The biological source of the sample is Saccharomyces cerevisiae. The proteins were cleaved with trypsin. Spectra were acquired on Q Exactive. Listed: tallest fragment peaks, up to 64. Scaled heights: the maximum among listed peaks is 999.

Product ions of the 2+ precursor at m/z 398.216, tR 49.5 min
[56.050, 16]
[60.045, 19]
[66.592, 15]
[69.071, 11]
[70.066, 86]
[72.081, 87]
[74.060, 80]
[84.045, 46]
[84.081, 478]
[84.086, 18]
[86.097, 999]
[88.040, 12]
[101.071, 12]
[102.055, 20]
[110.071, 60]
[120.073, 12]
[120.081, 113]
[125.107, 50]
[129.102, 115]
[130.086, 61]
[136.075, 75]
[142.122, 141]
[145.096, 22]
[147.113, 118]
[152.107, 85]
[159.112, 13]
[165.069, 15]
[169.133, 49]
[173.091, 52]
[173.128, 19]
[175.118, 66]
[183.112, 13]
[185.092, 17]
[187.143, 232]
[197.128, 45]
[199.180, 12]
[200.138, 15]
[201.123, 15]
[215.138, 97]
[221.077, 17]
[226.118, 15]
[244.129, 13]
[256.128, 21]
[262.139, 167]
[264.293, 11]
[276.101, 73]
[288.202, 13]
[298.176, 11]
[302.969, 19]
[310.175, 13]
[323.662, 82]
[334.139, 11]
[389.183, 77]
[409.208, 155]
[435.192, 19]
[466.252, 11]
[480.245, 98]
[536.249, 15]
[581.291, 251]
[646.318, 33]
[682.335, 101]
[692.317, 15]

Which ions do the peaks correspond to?
y1 +K = 147.113 | y2 +D = 262.139 | y3 +F = 409.208 | y4 +A = 480.245 | y5 +T = 581.291 | y6 +T = 682.335 | b2 +LT = 215.138 | y1-18 = 129.102 | y1-17 = 130.086 | y2-18 = 244.129 | b2-18 = 197.128 | b3-18 = 298.176 | a2 = 187.143 | int. TA-28 = 145.096 | int. TA = 173.091 | int. AFD = 334.139 | imm(T) = 74.060 | imm(K-17) = 84.081 | imm(L/I) = 86.097 | imm(D) = 88.040 | imm(F) = 120.081

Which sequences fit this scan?
LTTAFDK
Probability correct: 0.99

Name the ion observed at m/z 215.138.
m/z: 215.138 | Ion: b2 | Description: the first 2 residues (LT), charge 1+

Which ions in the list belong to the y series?
y1, y2, y3, y4, y5 and y6.

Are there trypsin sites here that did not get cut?
Zero.